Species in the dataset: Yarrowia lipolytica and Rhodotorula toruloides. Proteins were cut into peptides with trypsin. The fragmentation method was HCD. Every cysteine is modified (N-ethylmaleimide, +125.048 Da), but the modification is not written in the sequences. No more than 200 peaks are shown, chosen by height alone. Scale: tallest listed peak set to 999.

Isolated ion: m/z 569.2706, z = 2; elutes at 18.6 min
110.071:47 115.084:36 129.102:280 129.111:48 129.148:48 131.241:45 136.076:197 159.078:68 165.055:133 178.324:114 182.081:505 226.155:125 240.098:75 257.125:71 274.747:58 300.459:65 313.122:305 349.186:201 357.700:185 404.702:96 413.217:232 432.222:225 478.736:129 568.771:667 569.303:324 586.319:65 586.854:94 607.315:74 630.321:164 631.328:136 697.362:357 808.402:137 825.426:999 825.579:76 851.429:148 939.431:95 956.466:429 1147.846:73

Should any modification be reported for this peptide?
No, nothing to report.

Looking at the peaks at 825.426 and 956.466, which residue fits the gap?
The gap is 131.040, which matches methionine (M), residue mass 131.040.

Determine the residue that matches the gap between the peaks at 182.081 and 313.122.
The difference is 131.041, which corresponds to methionine (M), residue mass 131.040.

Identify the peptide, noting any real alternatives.
KPSQQQQMY
Certainty: highly likely, 95%
Next best: n/a

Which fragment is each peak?
136.076 = immonium Y, 182.081 = y1, 226.155 = b2, 257.125 = int. QQ, 313.122 = y2, 349.186 = b6++, 404.702 = b7-NH3++, 413.217 = b7++, 478.736 = b8++, 697.362 = b6, 808.402 = b7-NH3, 825.426 = b7, 939.431 = b8-NH3, 956.466 = b8

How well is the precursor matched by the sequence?
The error is -1.6 ppm, given a calculated m/z of 569.2715.

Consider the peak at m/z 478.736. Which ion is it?
You are looking at b8++ at m/z 478.736, which corresponds to the first 8 residues (KPSQQQQM), charge 2+.